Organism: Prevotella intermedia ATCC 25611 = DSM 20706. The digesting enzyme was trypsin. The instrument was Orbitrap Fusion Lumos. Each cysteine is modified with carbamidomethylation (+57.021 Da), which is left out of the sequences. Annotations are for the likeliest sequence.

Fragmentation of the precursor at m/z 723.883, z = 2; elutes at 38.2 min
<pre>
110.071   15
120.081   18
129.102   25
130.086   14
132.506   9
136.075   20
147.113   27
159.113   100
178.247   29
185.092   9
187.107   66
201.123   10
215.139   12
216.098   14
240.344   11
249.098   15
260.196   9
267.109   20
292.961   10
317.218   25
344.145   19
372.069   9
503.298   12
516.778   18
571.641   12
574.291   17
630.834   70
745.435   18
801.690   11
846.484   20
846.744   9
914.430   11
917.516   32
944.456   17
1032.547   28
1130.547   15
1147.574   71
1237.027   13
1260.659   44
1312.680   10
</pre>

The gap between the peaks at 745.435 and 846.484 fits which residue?
The gap equals 101.049 and corresponds to threonine (T), which has a residue mass of 101.048.

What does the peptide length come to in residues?
13 residues in total.

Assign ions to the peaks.
y1 +K	147.113
y2 +I	260.196
y3 +G	317.218
y4 +W	503.298
y6 +NK	745.435
y7 +T	846.484
y8 +A	917.516
y9 +D	1032.547
y9^2	516.778
y10 +D	1147.574
y10^2	574.291
y11 +L	1260.659
y11^2	630.834
b2 +SV	187.107
b10	1130.547
y1-H2O	129.102
y1-NH3	130.086
a2	159.113
int. TN	216.098
int. LDD	344.145

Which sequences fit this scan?
SVLDDATNKWGIK
P(correct): 99%
Also possible: nothing close

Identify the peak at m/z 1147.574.
The annotation at m/z 1147.574 is y10, which stands for the last 10 residues (DDATNKWGIK), charge 1+.

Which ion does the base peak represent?
mz=159.113; ion=a2; description=the first 2 residues (SV), charge 1+, minus CO